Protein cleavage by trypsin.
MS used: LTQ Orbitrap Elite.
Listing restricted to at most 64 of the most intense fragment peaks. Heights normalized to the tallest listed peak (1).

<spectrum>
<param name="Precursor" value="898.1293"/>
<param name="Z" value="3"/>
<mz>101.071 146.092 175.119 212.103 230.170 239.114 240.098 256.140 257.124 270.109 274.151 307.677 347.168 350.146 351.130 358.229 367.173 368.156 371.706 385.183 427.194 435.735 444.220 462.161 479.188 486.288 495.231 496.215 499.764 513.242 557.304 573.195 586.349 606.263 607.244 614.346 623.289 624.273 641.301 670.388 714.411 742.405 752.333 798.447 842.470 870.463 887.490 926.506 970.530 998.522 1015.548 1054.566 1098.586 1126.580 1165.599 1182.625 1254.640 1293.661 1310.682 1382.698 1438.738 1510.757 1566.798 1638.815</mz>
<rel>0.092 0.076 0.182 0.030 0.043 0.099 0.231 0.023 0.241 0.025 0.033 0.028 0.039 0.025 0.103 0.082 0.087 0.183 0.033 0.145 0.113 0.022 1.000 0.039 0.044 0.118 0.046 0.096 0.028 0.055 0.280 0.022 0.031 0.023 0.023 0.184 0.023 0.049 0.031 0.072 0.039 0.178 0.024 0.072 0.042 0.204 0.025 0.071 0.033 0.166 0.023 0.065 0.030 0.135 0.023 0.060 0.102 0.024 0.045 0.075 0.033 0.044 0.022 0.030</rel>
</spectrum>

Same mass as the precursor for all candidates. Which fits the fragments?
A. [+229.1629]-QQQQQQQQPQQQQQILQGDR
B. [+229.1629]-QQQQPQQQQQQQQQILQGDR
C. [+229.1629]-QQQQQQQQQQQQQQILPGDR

Best fit: C
Matched b and y ions per candidate: 12 for A, 6 for B and 23 for C.

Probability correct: 0.99
Matched peaks:
101.071 → immonium Q
175.119 → y1
230.170 → whole tag
257.124 → int(QQ)
270.109 → int(PGD)
347.168 → y3
358.229 → b1
385.183 → int(QQQ)
427.194 → y4-NH3
444.220 → y4
486.288 → b2
513.242 → int(QQQQ)
557.304 → y5
586.349 → a3
614.346 → b3
670.388 → y6
714.411 → a4
742.405 → b4
798.447 → y7
842.470 → a5
870.463 → b5
926.506 → y8
970.530 → a6
998.522 → b6
1054.566 → y9
1098.586 → a7
1126.580 → b7
1165.599 → y10-NH3
1182.625 → y10
1254.640 → b8
1293.661 → y11-NH3
1310.682 → y11
1382.698 → b9
1438.738 → y12
1510.757 → b10
1566.798 → y13
1638.815 → b11